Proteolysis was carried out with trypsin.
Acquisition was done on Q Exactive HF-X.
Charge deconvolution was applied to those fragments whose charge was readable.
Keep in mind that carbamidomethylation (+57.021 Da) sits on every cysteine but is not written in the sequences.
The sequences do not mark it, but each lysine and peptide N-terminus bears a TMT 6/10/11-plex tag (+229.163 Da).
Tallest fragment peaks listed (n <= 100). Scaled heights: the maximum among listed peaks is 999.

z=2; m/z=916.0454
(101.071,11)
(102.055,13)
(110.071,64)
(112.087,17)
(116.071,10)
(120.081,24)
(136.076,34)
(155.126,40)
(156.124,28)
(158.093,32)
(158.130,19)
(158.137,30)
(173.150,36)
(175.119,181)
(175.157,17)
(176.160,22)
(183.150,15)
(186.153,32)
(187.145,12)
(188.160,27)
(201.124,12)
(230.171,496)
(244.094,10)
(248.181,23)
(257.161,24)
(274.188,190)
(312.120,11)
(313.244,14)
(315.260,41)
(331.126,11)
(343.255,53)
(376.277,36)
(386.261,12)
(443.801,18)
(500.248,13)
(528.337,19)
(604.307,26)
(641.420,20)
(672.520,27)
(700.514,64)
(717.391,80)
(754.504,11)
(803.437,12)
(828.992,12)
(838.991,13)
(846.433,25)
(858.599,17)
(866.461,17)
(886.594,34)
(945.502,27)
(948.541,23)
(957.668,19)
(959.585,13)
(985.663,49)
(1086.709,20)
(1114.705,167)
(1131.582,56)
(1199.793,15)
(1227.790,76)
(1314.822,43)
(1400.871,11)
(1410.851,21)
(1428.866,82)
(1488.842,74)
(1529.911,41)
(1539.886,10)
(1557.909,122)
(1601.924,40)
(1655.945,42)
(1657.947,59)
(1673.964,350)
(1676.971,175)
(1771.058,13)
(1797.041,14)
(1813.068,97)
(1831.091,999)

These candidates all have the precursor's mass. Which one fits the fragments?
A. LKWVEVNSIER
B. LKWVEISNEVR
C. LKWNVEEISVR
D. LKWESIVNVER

It is B, LKWVEISNEVR.

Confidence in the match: 0.99
Peak identities: y1 (175.119); y2 (274.188); y5 (604.307); y6 (717.391); y7 (846.433); y8 (945.502); y9 (1131.582); y10 (1488.842); b1 (343.255); b2 (700.514); b3 (886.594); b4 (985.663); b5 (1114.705); b6 (1227.790); b7 (1314.822); b8 (1428.866); b9 (1557.909); b10++ (828.992); y1-NH3 (158.093); y2-NH3 (257.161); y4-NH3 (500.248); b8-H2O (1410.851); b9-H2O (1539.886); a1 (315.260); a2 (672.520); a3 (858.599); a4 (957.668); a5 (1086.709); a6 (1199.793); a8 (1400.871); a9 (1529.911); parent (1831.091); internal SNE (331.126); immonium E (102.055); immonium R-NH3 (112.087); intact tag (230.171)